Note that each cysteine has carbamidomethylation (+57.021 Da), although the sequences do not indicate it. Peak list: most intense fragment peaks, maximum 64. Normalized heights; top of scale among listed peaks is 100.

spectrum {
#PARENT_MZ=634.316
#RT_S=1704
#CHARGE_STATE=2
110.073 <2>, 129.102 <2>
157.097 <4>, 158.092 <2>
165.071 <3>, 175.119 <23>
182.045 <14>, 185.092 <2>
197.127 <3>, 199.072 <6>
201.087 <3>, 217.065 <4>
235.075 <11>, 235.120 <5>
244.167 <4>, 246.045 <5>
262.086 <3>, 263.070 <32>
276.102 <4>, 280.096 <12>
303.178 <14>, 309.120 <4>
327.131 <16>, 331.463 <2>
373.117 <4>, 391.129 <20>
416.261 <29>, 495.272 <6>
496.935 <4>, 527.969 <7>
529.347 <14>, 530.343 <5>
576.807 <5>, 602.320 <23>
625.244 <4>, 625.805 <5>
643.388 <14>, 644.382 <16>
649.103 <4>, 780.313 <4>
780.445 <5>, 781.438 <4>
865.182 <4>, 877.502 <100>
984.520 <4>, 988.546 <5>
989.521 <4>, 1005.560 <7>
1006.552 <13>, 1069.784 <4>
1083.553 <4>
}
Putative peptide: DM[Oxidation]QPHNILQR (confident)
PTMs: oxidation on M2
Elemental formula: C52H86N18O17S
Explained intensity: 70%
Cleavages seen: 9 of 9
Protein: Nuclear receptor-interacting protein 3 (NRIP3, Q9NQ35)
Stretches of unproven order: none
What each peak is: 110.07 is imm(H) | 158.09 is y1-NH3+ | 175.12 is y1+ | 199.07 is b2-CH4SO+ | 235.08 is a2+ | 235.12 is internal-PH | 263.07 is b2+ | 276.10 is internal-M[Oxidation]Q | 303.18 is y2+ | 327.13 is b3-CH4SO+ | 373.12 is b3-H2O+ | 391.13 is b3+ | 416.26 is y3+ | 529.35 is y4+ | 576.81 is y9++ | 602.32 is precursor-CH4SO++ | 625.24 is b5+ | 625.81 is precursor-NH3++ | 643.39 is y5+ | 780.45 is y6+ | 877.50 is y7+ | 1005.56 is y8+

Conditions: Sample from Homo sapiens. Proteins were subjected to digestion with trypsin. Fragment ions were generated by HCD.